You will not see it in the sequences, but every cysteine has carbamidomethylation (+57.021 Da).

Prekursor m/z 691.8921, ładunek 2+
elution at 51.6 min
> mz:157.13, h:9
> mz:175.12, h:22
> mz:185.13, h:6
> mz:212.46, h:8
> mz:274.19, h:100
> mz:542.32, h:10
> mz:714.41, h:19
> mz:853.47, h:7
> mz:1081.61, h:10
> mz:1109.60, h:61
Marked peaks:
ion	m/z
y1+	175.12
y2+	274.19
y6+	714.41
y9++	542.32
b2+	185.13
b10+	1109.60
a2+	157.13
a10+	1081.61
Interpretation: ALDNVRPTLEVR 0.90
Modified residues: none
Formula: C59H103N19O19
Calculated monoisotopic mass: 1381.7678 Da
Precursor mass error: +1.4 ppm
Cleavages seen: 5 of 11
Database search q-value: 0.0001
Precursor neutral mass: 1381.770 Da
Order not shown by the fragments: A1-L2, N4-R6, P7-E10

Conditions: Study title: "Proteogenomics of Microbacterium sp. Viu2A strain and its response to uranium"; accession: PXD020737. The sample is from Microbacterium sp. Sample conditions: strain: Viu2A. Protein digestion was performed with trypsin. MS used: Q Exactive HF.